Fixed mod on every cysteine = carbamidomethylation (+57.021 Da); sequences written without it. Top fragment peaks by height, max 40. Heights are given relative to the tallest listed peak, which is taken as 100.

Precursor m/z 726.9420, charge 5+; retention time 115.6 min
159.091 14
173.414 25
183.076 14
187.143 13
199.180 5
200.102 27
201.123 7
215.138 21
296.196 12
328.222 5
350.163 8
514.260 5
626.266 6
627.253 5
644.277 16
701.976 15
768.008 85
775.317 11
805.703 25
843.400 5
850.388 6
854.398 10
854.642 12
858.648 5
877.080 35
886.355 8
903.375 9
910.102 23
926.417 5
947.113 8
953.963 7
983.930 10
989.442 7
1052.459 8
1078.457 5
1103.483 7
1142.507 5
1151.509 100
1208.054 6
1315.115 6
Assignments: 514.26: y4 | 926.42: y14(2+) | 983.93: y15(2+) +D | 1052.46: y16(2+) +H | 701.98: y16(3+) | 1151.51: y18(2+) +PT | 768.01: y18(3+) | 1208.05: y19(2+) +I | 805.70: y19(3+) | 843.40: y20(3+) +L | 1315.12: y21(2+) +T | 877.08: y21(3+) | 910.10: y22(3+) +V | 200.10: b2 +AQ | 644.28: b6 | 775.32: b7 +M | 903.38: b8 +Q | 1103.48: b10 +VT | 1142.51: y18-18(2+) | 183.08: b2-17 | 626.27: b6-18 | 627.25: b6-17 | 886.36: b8-17 | 187.14: internal TL-28 | 201.12: internal VT | 215.14: internal TL | 328.22: internal TLI | 159.09: imm W
Interpretation: AQWGSNMQVTLIPTHDSEVMREWYQETHEK [90%]
Modifications: none; Chemical formula: C158H236N44O51S2; Calculated monoisotopic mass: 3629.6668 Da; Precursor error: +1.9 ppm; Backbone bonds with an ion: 12 of 29; Source protein: Microtubule-associated protein 1B (MAP1B, P46821); Location: 2410-2439; Protein's organism: Homo sapiens; Observed mass: 3629.674 Da

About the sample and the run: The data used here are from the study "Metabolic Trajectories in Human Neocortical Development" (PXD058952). Organism(s): Homo sapiens. Reduction/alkylation, S-trap trypsin digestion; EASY-nanoLC with 50 cm C18 column, 80 min gradient; Orbitrap Fusion; DDA (HCD) for spectral library, DIA with 40 variable windows for samples. Protein cleavage by trypsin. Acquisition details: instrument Orbitrap Fusion, fragmentation HCD.